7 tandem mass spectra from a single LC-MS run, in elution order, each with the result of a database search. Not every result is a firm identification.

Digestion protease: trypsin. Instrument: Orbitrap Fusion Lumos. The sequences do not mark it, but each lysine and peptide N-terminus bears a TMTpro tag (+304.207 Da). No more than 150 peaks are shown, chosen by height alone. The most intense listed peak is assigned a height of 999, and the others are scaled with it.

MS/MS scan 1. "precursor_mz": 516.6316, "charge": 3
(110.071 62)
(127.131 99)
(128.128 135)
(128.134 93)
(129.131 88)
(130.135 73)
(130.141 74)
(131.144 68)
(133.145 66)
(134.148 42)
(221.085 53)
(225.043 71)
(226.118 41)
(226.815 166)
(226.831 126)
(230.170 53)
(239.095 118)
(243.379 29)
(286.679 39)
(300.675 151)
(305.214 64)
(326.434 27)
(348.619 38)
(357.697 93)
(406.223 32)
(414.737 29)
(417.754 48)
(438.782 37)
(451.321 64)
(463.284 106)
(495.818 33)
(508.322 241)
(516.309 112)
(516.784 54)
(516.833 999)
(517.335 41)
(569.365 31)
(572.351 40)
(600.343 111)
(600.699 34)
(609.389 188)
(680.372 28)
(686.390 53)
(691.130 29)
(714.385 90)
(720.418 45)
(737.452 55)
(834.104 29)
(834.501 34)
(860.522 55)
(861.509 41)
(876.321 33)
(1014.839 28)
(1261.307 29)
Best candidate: TGHNPQTGK
Assignment confidence: 75%
Lower-ranked matches: -
Peaks accounted for: y1 at 451.32, y3 at 609.39, y4 at 737.45, y5 at 834.50, y5(2+) at 417.75, b2 at 463.28, b3 at 600.34, b3(2+) at 300.68, b4 at 714.39, b4(2+) at 357.70, b5(2+) at 406.22, y4-NH3 at 720.42, a3 at 572.35, a4 at 686.39, PQ internal at 226.12, Imm-H at 110.07, tag ion at 305.21, tag reporter at 127.13, tag reporter at 128.13, tag reporter at 128.13, tag reporter at 129.13, tag reporter at 130.14, tag reporter at 130.14, tag reporter at 131.14, tag reporter at 133.15, tag reporter at 134.15

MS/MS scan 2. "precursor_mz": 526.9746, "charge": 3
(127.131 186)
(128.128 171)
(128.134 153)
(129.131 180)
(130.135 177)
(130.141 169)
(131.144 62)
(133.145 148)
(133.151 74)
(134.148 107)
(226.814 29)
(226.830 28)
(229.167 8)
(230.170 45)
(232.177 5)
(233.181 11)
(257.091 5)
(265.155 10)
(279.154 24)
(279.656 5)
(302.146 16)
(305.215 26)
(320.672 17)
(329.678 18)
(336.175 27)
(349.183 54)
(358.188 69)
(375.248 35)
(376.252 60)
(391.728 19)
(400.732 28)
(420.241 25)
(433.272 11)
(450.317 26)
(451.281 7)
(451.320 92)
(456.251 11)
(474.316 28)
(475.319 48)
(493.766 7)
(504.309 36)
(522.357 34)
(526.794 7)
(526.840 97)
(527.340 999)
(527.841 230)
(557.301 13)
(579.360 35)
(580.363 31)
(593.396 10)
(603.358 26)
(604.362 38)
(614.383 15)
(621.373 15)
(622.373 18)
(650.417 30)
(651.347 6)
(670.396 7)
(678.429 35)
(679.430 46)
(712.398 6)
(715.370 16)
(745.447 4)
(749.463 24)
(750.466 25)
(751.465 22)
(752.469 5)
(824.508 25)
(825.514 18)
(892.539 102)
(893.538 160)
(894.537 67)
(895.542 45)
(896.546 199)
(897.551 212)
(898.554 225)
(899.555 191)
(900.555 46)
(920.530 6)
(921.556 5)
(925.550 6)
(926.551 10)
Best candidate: N[Deamidated]HTGITGAAK
Assignment confidence: 99%
Lower-ranked matches: -
Explained intensity: 35%
Peaks accounted for: y1 at 451.32, y2 at 522.36, y3 at 593.40, y4 at 650.42, b1 at 420.24, b2 at 557.30, b2(2+) at 279.15, b3(2+) at 329.68, b4 at 715.37, b4(2+) at 358.19, b7(2+) at 493.77, b3-H2O(2+) at 320.67, b4-H2O(2+) at 349.18, b6-H2O(2+) at 456.25, tag ion at 305.22, tag reporter at 127.13, tag reporter at 128.13, tag reporter at 128.13, tag reporter at 129.13, tag reporter at 130.14, tag reporter at 130.14, tag reporter at 131.14, tag reporter at 133.15, tag reporter at 133.15, tag reporter at 134.15, b2(2+) isotope at 279.66

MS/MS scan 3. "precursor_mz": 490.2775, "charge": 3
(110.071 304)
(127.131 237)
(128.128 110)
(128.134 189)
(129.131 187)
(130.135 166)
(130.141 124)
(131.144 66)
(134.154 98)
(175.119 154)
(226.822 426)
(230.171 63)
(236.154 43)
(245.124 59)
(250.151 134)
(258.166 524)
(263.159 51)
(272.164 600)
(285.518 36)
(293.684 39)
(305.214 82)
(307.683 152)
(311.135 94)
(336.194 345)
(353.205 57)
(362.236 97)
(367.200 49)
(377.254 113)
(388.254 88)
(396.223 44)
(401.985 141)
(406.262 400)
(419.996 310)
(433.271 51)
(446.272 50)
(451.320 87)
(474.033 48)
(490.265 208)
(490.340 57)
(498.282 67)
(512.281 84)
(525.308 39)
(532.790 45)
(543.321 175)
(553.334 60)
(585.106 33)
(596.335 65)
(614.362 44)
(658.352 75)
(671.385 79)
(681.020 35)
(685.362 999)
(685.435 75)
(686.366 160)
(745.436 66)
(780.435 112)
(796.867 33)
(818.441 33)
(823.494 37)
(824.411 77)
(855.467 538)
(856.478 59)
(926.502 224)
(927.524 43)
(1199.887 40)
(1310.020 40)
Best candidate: THAGIE[Dehydrated]QAISR
Assignment confidence: 90%
Lower-ranked matches: -
Explained intensity: 63%
Peaks accounted for: y1 at 175.12, y4 at 446.27, y6 at 685.36, y8 at 855.47, y9 at 926.50, b1 at 406.26, b2 at 543.32, b2(2+) at 272.16, b3 at 614.36, b3(2+) at 307.68, b4 at 671.39, b4(2+) at 336.19, b7(2+) at 512.28, y2-NH3 at 245.12, y7-H2O at 780.44, b2-H2O at 525.31, b2-H2O(2+) at 263.16, E[Dehydrated]QA internal at 311.14, Imm-H at 110.07, tag ion at 305.21, tag reporter at 127.13, tag reporter at 128.13, tag reporter at 128.13, tag reporter at 129.13, tag reporter at 130.14, tag reporter at 130.14, tag reporter at 131.14, tag reporter at 134.15, y6 isotope at 686.37

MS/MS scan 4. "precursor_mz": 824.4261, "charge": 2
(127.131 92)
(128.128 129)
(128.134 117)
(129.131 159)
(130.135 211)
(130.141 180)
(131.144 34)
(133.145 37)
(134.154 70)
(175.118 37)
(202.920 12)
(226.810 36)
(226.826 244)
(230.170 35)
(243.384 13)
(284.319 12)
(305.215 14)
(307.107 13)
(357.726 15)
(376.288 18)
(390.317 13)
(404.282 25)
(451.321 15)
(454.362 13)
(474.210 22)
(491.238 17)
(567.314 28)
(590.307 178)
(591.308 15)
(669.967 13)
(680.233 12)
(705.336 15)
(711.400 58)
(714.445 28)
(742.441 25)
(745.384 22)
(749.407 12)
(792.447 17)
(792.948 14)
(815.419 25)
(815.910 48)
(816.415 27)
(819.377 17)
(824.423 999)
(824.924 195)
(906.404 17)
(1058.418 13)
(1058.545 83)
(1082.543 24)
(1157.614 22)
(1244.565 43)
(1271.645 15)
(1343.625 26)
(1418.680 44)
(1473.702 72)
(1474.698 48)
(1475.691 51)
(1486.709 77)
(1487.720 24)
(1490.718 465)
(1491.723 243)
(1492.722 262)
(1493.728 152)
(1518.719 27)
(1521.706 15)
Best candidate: VD[Dehydrated]QLSNDVNAMR
Assignment confidence: 85%
Lower-ranked matches: -
Explained intensity: 58%
Peaks accounted for: y1 at 175.12, y4 at 491.24, y5 at 590.31, y6 at 705.34, y7 at 819.38, y8 at 906.40, y11 at 1244.57, b1 at 404.28, b4 at 742.44, b7 at 1058.55, b8 at 1157.61, b9 at 1271.65, y4-NH3 at 474.21, a1 at 376.29, a4 at 714.45, parent-H2O(2+) at 815.42, parent-NH3(2+) at 815.91, parent(2+) at 824.42, tag ion at 305.22, tag reporter at 127.13, tag reporter at 128.13, tag reporter at 128.13, tag reporter at 129.13, tag reporter at 130.14, tag reporter at 130.14, tag reporter at 131.14, tag reporter at 133.15, tag reporter at 134.15, y5 isotope at 591.31, parent-NH3(2+) isotope at 816.42, parent(2+) isotope at 824.92

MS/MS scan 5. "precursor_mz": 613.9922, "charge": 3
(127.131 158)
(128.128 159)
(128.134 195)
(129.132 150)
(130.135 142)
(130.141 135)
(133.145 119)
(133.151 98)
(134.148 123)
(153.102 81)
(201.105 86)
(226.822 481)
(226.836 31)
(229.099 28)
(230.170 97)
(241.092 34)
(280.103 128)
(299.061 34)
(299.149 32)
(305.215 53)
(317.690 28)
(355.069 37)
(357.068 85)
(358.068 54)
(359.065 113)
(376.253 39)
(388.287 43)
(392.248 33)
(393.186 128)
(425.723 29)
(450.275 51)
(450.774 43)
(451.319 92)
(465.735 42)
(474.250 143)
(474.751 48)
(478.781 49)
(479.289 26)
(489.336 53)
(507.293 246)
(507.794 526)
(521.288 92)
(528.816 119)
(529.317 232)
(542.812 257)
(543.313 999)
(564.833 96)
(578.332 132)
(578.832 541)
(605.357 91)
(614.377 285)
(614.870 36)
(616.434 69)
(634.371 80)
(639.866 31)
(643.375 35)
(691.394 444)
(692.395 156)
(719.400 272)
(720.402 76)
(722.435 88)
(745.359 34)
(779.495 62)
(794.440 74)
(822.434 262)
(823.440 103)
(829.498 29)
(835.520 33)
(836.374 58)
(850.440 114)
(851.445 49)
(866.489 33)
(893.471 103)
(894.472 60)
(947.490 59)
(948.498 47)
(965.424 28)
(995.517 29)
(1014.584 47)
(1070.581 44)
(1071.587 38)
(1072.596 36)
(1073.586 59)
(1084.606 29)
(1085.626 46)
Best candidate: SELGMAPMND[Dehydrated]GK
Assignment confidence: 90%
Lower-ranked matches: -
Explained intensity: 38%
Peaks accounted for: y1 at 451.32, y3 at 605.36, y4 at 719.40, y5 at 850.44, y5(2+) at 425.72, y6 at 947.49, y6(2+) at 474.25, b1 at 392.25, b2 at 521.29, b3 at 634.37, b4 at 691.39, b5 at 822.43, b6 at 893.47, y6-NH3(2+) at 465.74, a5 at 794.44, tag ion at 305.22, tag reporter at 127.13, tag reporter at 128.13, tag reporter at 128.13, tag reporter at 129.13, tag reporter at 130.14, tag reporter at 130.14, tag reporter at 133.15, tag reporter at 133.15, tag reporter at 134.15, y6(2+) isotope at 474.75, b4 isotope at 692.40, y4 isotope at 720.40, b5 isotope at 823.44, y5 isotope at 851.45, b6 isotope at 894.47, y6 isotope at 948.50

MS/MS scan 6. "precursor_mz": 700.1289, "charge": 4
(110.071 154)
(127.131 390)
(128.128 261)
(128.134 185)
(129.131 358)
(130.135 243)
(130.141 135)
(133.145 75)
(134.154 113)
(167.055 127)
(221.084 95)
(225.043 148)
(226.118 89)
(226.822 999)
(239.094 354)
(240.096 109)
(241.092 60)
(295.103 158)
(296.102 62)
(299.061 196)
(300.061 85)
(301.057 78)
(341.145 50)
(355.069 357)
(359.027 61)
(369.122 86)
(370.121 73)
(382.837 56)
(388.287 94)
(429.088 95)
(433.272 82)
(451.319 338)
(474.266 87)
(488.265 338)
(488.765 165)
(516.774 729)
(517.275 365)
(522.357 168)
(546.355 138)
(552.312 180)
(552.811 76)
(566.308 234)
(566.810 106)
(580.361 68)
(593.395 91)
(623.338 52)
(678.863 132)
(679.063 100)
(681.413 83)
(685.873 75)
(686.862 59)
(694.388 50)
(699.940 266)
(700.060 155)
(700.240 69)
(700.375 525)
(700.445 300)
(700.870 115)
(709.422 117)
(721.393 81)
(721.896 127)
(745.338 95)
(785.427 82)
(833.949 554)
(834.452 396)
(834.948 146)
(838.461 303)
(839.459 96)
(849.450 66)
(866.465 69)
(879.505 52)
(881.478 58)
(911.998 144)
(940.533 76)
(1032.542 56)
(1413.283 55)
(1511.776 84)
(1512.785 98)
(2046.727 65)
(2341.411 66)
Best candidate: QIYEHGVPQAPLAVTGETEK with a sodium ion in place of a proton (+21.982 Da) (unlocalised)
Assignment confidence: 90%
Lower-ranked matches: -
Peaks accounted for: y1 at 451.32, y2 at 580.36, y3 at 681.41, y10(2+) at 685.87, y11(2+) at 721.39, y12(2+) at 785.43, y13(2+) at 833.95, y15(2+) at 912.00, b1 at 433.27, b2 at 546.36, b3 at 709.42, b4 at 838.46, b5(2+) at 488.27, b6 at 1032.54, b6(2+) at 516.77, b7(2+) at 566.31, b9(2+) at 678.86, PQ internal at 226.12, Imm-H at 110.07, tag reporter at 127.13, tag reporter at 128.13, tag reporter at 128.13, tag reporter at 129.13, tag reporter at 130.14, tag reporter at 130.14, tag reporter at 133.15, tag reporter at 134.15, b5(2+) isotope at 488.77, b6(2+) isotope at 517.28, b7(2+) isotope at 566.81, y11(2+) isotope at 721.90, y13(2+) isotope at 834.45, y13(2+) 2nd isotope at 834.95, b4 isotope at 839.46

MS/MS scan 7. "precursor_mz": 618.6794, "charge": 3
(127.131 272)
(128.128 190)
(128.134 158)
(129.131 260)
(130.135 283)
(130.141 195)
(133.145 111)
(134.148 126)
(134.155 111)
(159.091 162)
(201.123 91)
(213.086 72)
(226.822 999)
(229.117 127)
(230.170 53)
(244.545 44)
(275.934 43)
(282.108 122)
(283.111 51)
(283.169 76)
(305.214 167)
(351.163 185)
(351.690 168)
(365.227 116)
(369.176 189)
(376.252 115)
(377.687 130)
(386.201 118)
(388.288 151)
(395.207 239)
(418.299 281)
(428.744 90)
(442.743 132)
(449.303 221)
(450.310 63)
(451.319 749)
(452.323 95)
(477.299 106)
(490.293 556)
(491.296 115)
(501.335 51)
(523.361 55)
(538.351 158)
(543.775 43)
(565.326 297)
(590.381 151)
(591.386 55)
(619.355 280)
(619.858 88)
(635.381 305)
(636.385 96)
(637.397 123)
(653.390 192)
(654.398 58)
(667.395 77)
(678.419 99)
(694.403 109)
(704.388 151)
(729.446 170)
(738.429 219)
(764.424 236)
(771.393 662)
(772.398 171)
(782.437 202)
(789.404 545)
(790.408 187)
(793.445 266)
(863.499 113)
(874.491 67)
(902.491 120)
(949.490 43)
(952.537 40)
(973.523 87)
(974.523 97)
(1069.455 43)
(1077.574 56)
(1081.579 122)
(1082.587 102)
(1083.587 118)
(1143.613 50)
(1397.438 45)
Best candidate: ANPDSLAVEW[Oxidation]K
Assignment confidence: 75%
Lower-ranked matches: -
Peaks accounted for: y1 at 451.32, y2 at 653.39, y3 at 782.44, y5 at 952.54, b1 at 376.25, b2 at 490.29, b5 at 789.40, b6 at 902.49, b7 at 973.52, y2-H2O at 635.38, y3-H2O at 764.42, y4-H2O at 863.50, b5-H2O at 771.39, a6 at 874.49, Imm-W at 159.09, tag ion at 305.21, tag reporter at 127.13, tag reporter at 128.13, tag reporter at 128.13, tag reporter at 129.13, tag reporter at 130.14, tag reporter at 130.14, tag reporter at 133.15, tag reporter at 134.15, tag reporter at 134.16, y1 isotope at 452.32, b2 isotope at 491.30, y2-H2O isotope at 636.39, y2 isotope at 654.40, b5-H2O isotope at 772.40, b5 isotope at 790.41, b7 isotope at 974.52